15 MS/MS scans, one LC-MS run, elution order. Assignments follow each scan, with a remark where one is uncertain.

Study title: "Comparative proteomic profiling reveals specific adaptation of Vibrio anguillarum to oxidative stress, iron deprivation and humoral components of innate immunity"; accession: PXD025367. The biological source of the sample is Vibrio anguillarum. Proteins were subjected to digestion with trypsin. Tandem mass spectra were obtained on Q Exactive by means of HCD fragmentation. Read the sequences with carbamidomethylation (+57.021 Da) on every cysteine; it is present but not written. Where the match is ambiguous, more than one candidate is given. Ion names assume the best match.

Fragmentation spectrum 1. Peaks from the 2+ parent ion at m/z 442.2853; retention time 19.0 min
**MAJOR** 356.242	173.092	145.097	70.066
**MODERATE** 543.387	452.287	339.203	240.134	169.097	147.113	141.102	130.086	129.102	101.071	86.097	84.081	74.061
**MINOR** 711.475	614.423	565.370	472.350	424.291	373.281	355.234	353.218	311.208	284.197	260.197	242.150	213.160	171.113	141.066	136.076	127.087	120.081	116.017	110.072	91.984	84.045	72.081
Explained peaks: 145.097 a2 | 356.242 y7^2 | 70.066 Imm-P | 173.092 b2 | 86.097 Imm-L/I | 147.113 y1 | 129.102 y1-H2O | 141.102 int AP-CO | 169.097 int AP | 240.134 int APA | 339.203 int PAAV | 130.086 y1-NH3 | 84.081 Imm-K-NH3 | 452.287 int PAAVL | 74.061 a1 | 543.387 y5 | 614.423 y6 | 260.197 y2 | 284.197 int AVL | 711.475 y7 | 373.281 y3 | 72.081 Imm-V | 242.150 a3 | 565.370 int PAAVLL | 472.350 y4 | 355.234 int AAVL | 213.160 int VL | 171.113 int AV
Proposed sequence: TAPAAVLLK - 99%
Molecular formula: C41H74N10O11; Bonds covered: 7 of 8; Residues whose order the peaks leave open: T1-A2

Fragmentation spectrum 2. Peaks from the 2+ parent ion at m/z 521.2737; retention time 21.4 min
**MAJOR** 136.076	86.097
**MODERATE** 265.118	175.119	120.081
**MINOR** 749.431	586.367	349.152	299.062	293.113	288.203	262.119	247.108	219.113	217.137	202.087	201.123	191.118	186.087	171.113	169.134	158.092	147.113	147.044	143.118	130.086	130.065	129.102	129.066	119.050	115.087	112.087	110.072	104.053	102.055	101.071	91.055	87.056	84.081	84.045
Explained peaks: 136.076 Imm-Y | 86.097 Imm-L/I | 265.118 a2 | 175.119 y1 | 293.113 b2 | 102.055 Imm-E | 749.431 y6 | 84.045 Imm-E-H2O | 101.071 Imm-Q | 586.367 y5 | 186.087 int GQ | 288.203 y2 | 349.152 int YGQ | 158.092 y1-NH3 | 112.087 Imm-R-NH3
Proposed sequence: YEYGQLLR - 98%
Molecular formula: C48H72N12O14; Bonds covered: 4 of 7; Residues whose order the peaks leave open: Y1-E2, G4-L6

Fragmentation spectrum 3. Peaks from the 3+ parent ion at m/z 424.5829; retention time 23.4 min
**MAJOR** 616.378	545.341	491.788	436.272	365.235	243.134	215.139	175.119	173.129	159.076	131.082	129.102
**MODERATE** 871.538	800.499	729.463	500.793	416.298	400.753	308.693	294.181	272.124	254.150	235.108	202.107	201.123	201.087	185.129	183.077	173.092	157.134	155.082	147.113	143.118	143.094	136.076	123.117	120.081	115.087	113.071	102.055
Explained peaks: 173.129 int SI-CO | 616.378 y5 | 175.119 y1 | 131.082 a2 | 215.139 int IE-CO | 159.076 b2 | 243.134 int IE | 365.235 y6^2 | 491.788 y9-H2O^2 | 436.272 y8^2 | 545.341 y4 | 400.753 y7^2 | 157.134 int AL-CO | 201.087 int EA | 729.463 y6 | 102.055 Imm-E | 173.092 int EA-CO | 201.123 int SI | 308.693 y5^2 | 800.499 y7 | 416.298 y3 | 272.124 int EAA | 254.150 b3-H2O | 500.793 y9^2 | 183.077 int EA-H2O | 871.538 y8 | 185.129 int AL
Proposed sequence: ASIEAALAEIKR - 99%
Molecular formula: C55H98N16O18; Bonds covered: 9 of 11; Residues whose order the peaks leave open: A1-S2, I10-K11

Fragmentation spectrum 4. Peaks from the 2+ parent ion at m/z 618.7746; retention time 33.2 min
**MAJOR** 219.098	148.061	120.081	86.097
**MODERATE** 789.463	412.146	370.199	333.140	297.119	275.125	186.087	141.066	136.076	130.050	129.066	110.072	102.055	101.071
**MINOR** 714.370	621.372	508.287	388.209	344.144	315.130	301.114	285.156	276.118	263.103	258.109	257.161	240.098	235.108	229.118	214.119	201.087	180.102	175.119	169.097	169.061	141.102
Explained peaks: 148.061 y1 | 86.097 Imm-L/I | 219.098 y2 | 120.081 Imm-F | 102.055 a1 | 186.087 int GQ | 130.050 y1-H2O | 412.146 b4-H2O | 297.119 b3-H2O | 333.140 y4 | 129.066 int GA | 101.071 Imm-Q | 315.130 b3 | 235.108 int DF-CO | 201.087 y2-H2O | 263.103 int DF | 301.114 int GQD | 229.118 int DL | 214.119 int VGG | 258.109 y3-H2O | 285.156 int VGGA | 276.118 y3 | 169.061 b2-H2O | 344.144 int DLD
Proposed sequence: EGQDLDFVGGAE - 90%
Molecular formula: C52H77N13O22; Bonds covered: 5 of 11; Residues whose order the peaks leave open: E1-Q3, D4-V8
Apparently also in the isolation window: HHIPTGAYANFTEIEPALAYVR, charge 4, m/z 618.32; its peaks: 175.119 y1 | 275.125 b2 | 388.209 b3 | 508.287 y4 | 621.372 y5 | 714.370 b7 | 789.463 y7

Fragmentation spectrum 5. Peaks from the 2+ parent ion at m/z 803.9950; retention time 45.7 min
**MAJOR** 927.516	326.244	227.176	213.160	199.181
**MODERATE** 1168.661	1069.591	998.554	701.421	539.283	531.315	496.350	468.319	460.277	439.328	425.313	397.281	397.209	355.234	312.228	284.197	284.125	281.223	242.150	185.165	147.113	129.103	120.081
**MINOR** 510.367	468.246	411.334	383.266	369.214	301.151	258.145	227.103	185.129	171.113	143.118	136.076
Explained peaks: 227.176 b2 | 326.244 b3 | 927.516 y9 | 213.160 int LV | 199.181 a2 | 1069.591 y11 | 185.165 int LV-CO | 531.315 y5 | 439.328 b4 | 998.554 y10 | 284.197 int LVA | 539.283 int PEGIAA | 425.313 int LVLV | 460.277 y4 | 312.228 int VLV | 397.209 int PEGI | 284.125 int PEG | 147.113 y1 | 129.103 y1-H2O | 701.421 y7 | 1168.661 y12 | 355.234 int LVAA | 242.150 int VAA | 468.246 int PEGIA | 383.266 int VLVA | 411.334 a4 | 143.118 int VA-CO | 227.103 int PE | 185.129 int IA | 258.145 y2-H2O | 171.113 int VA
Proposed sequence: ILVLVAAPEGIAALEK - 99%
Molecular formula: C75H131N17O21; Bonds covered: 10 of 15; Residues whose order the peaks leave open: P8-E9, G10-I11, A13-E15

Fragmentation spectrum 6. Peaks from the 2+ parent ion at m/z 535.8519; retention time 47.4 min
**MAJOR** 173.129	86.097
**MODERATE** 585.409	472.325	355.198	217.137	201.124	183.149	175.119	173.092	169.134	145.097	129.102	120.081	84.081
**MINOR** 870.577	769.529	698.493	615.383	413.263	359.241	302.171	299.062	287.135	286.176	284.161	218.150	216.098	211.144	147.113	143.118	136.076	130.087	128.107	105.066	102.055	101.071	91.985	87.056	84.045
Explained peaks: 173.129 a2 | 86.097 Imm-L/I | 201.124 b2 | 175.119 y1 | 173.092 int TA | 472.325 y4 | 585.409 y5 | 145.097 int TA-CO | 355.198 b4-H2O | 870.577 y8 | 284.161 b3-H2O | 698.493 y6 | 359.241 y3 | 302.171 b3 | 286.176 int ITA | 769.529 y7
Proposed sequence: SITALLLALR - 99%
Molecular formula: C49H91N13O13; Bonds covered: 7 of 9; Residues whose order the peaks leave open: S1-I2, A8-L9

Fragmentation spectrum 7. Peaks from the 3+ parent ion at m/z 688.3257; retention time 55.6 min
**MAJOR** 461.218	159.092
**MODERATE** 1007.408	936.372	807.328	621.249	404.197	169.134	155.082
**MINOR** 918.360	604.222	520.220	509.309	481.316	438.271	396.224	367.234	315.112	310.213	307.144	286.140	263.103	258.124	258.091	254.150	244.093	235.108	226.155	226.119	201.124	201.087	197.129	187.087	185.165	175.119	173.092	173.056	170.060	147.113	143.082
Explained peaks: 159.092 Imm-W | 461.218 y4 | 621.249 y5 | 807.328 y6 | 404.197 y3 | 1007.408 y8 | 169.134 int PV-CO | 936.372 y7 | 155.082 int GP | 315.112 int CGP | 254.150 int GPV | 258.091 int PC | 197.129 int PV | 307.144 y2 | 509.309 b6 | 147.113 y1 | 235.108 int DF-CO | 396.224 b5 | 310.213 int PVL | 143.082 b2 | 226.119 int AGP | 201.087 int AE | 263.103 int DF | 481.316 a6 | 918.360 y7-H2O | 173.092 int AE-CO | 258.124 int WA | 367.234 int GPVL | 604.222 y5-NH3 | 520.220 int DFWA
Proposed sequence: AAGPVLVDFWAEWCGPCK - 99%
Molecular formula: C95H135N23O25S2; Bonds covered: 11 of 17; Residues whose order the peaks leave open: G3-V5, V7-W10

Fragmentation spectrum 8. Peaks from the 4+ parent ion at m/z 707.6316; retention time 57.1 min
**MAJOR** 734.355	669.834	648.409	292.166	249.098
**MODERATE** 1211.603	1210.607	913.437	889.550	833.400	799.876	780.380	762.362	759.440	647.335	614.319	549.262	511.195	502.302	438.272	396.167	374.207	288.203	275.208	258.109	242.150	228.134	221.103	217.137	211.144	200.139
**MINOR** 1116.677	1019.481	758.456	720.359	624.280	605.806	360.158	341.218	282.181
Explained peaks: 734.355 b12^2 | 249.098 b2 | 648.409 y5 | 669.834 b11^2 | 292.166 int YK | 511.195 b4 | 221.103 a2 | 228.134 int LN | 759.440 y6-NH3 | 211.144 int PI | 799.876 b13^2 | 780.380 b6 | 438.272 y3 | 549.262 b9^2 | 889.550 y7 | 762.362 b6-H2O | 258.109 int QE | 374.207 int PIY | 242.150 int LQ | 1211.603 b10 M+1 | 396.167 b3 | 913.437 b15^2 | 275.208 y2 | 502.302 int PIYK | 200.139 int LN-CO | 1210.607 b10 | 605.806 b10^2 | 1116.677 y9 | 341.218 int LNL | 624.280 b5
Proposed sequence: (pyro)-QHFDLRPYGLQEMLNLLQPIYKK - 99%
Molecular formula: C132H203N33O34S; Bonds covered: 16 of 22; Residues whose order the peaks leave open: Q1-H2, P7-G9, L17-Q18, P19-I20

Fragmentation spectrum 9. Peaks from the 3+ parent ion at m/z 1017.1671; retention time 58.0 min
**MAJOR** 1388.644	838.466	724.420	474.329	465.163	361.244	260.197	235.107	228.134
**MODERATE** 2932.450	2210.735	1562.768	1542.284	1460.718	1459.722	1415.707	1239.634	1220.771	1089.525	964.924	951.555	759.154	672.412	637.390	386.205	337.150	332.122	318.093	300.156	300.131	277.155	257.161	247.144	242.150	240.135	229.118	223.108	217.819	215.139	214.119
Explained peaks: 361.244 y3 | 838.466 y7 | 260.197 y2 | 474.329 y4 | 235.107 int FS | 228.134 int LN | 1388.644 b13 | 465.163 int FSDD | 724.420 y6 | 214.119 int GGV | 1089.525 b9 | 951.555 y8 | 215.139 int IT | 300.131 int NAGG | 1562.768 y13 | 318.093 int SDD | 1415.707 y12 | 229.118 int LD | 637.390 y5 | 247.144 int VF | 277.155 int YI | 300.156 b3
Proposed sequence: ALDEDREFLNAGGVFSDDFINSYITLK - 90%
Molecular formula: C137H205N33O46; Bonds covered: 12 of 26; Residues whose order the peaks leave open: A1-D3, E4-L9, N10-G13, S16-F19, L26-K27

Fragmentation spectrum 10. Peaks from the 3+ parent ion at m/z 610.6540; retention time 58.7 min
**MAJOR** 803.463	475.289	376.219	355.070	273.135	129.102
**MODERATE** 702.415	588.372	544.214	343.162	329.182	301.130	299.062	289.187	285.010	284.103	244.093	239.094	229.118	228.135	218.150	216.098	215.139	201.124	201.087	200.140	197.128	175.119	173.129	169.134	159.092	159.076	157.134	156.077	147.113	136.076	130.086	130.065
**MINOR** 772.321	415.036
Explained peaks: 376.219 y4 | 129.102 y1-H2O | 273.135 a2 | 475.289 y5 | 803.463 y8 | 301.130 b2 | 147.113 y1 | 159.092 Imm-W | 702.415 y7 | 216.098 int TN | 218.150 y2 | 329.182 int LTN | 201.124 y2-NH3 | 544.214 b4 | 244.093 int NE | 284.103 b2-NH3 | 289.187 y3 | 200.140 y2-H2O | 130.086 y1-NH3 | 588.372 y6 | 343.162 int NEV | 228.135 int NL | 159.076 int SA | 215.139 int LT | 197.128 int LT-H2O | 229.118 int EV | 201.087 int EA | 772.321 b6
Proposed sequence: NWNEVEAALTNLVSAAK - 99%
Molecular formula: C80H128N22O27; Bonds covered: 11 of 16; Residues whose order the peaks leave open: N1-W2, N3-E4, V5-E6, A7-L9

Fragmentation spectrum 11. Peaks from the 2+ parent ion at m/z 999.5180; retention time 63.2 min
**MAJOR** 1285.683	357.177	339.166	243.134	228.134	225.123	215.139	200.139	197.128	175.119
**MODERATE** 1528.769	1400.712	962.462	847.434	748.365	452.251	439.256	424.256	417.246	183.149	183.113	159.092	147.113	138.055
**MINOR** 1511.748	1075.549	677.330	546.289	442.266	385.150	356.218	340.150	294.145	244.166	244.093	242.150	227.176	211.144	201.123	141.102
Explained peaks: 339.166 b3-H2O | 357.177 b3 | 1285.683 y11 | 200.139 int LN-CO | 225.123 b2-H2O | 215.139 a2 | 243.134 b2 | 228.134 int LN | 175.119 y1 | 847.434 y7 | 962.462 y8 | 1400.712 y12 | 417.246 y3 | 452.251 b4-H2O | 439.256 int DPLL | 748.365 y6 | 183.149 int PL-CO | 1528.769 y13 | 677.330 y5 | 244.093 int QD | 1511.748 y13-NH3 | 211.144 int PL | 227.176 int LL | 1075.549 y9 | 340.150 b3-NH3 | 242.150 int IQ | 546.289 y4
Proposed sequence: ELNIQDPLLDVAMELER - 99%
Molecular formula: C86H144N22O30S; Bonds covered: 13 of 16; Residues whose order the peaks leave open: E1-L2, P7-L8, L15-E16

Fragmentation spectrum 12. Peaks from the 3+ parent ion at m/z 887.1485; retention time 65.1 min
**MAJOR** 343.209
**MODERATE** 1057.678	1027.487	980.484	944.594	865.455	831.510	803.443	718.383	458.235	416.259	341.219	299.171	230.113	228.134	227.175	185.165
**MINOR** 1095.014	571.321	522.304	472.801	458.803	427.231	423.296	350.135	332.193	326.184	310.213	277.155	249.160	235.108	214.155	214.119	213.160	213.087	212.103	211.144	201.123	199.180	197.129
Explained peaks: 343.209 y3 | 944.594 b9 | 980.484 y8 | 185.165 int VL-CO | 1057.678 b10 | 865.455 y7 | 458.235 y4 | 718.383 y6 | 416.259 b8^2 | 227.175 int LL | 831.510 b8 | 213.160 int VL | 571.321 y5 | 472.801 b9^2 | 199.180 int LL-CO | 235.108 int YA | 197.129 int PV | 350.135 int YAD | 211.144 b2 | 326.184 y3-NH3 | 310.213 b3 | 213.087 int DP | 201.123 int LS | 423.296 b4 | 277.155 y5-H2O^2
Proposed sequence: LPVLLSHAIIYADSSVDFFLDPAR - 99%
Molecular formula: C125H191N29O35; Bonds covered: 12 of 23; Residues whose order the peaks leave open: L1-P2, L5-A8, Y11-V16, P22-R24

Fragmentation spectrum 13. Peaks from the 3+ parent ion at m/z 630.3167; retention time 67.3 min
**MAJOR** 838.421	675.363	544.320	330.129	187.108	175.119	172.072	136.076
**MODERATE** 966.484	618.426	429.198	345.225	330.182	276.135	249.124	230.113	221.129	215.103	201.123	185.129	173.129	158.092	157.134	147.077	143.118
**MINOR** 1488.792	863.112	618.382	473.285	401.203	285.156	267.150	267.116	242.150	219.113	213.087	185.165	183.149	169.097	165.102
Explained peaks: 136.076 Imm-Y | 330.129 b3 | 675.363 y6 | 544.320 y5 | 175.119 y1 | 838.421 y7 | 187.108 a2 | 215.103 b2 | 276.135 int FQ | 201.123 int VT | 221.129 int TF-CO | 173.129 int VT-CO | 158.092 y1-NH3 | 345.225 y3 | 249.124 int TF | 429.198 b4 | 966.484 y8 | 473.285 y4 | 401.203 a4
Proposed sequence: VDDVVTFFQYMAQGLR - 99%
Molecular formula: C86H129N21O25S; Bonds covered: 10 of 15; Residues whose order the peaks leave open: V1-D2, V5-F8, G14-L15

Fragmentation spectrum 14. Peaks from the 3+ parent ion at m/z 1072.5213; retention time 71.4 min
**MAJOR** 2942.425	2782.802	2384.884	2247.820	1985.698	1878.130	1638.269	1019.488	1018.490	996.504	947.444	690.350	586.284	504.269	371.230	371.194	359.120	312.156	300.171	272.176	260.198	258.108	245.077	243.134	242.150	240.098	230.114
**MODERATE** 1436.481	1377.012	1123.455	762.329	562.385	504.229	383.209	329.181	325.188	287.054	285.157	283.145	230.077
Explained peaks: 1019.488 y8 M+1 | 1018.490 y8 | 272.176 a2 | 504.269 y4 | 690.350 y5 | 947.444 y7 | 371.194 int LEQ | 260.198 y2 | 371.230 y3-H2O | 359.120 int END | 300.171 b2 | 329.181 int LQS
Proposed sequence: WLEQTLENDELQSQLEQLAEQWDELK - 60%

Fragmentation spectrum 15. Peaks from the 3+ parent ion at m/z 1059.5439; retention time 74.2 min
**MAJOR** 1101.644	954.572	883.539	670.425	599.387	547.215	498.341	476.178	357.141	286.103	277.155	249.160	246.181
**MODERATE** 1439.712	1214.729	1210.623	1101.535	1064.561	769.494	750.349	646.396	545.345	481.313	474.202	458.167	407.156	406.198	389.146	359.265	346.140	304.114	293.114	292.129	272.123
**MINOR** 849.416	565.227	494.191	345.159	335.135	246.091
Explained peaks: 498.341 y4 | 670.425 y6 | 599.387 y5 | 1101.644 y10 | 286.103 int SDT-H2O | 954.572 y9 | 249.160 a2 | 277.155 b2 | 883.539 y8 | 406.198 b3 | 481.313 y4-NH3 | 769.494 y7 | 750.349 b6 | 304.114 int SDT | 293.114 int YE | 474.202 int EMNV | 1214.729 y11 | 849.416 b7 | 335.135 int YGN | 246.091 int MN | 345.159 int MNV
Proposed sequence: LYEMNVVISDTAEYGNYLFANVATPLLR - 90%
Molecular formula: C145H222N34O44S; Bonds covered: 12 of 27; Residues whose order the peaks leave open: L1-Y2, M4-V6, I8-Y17, P25-R28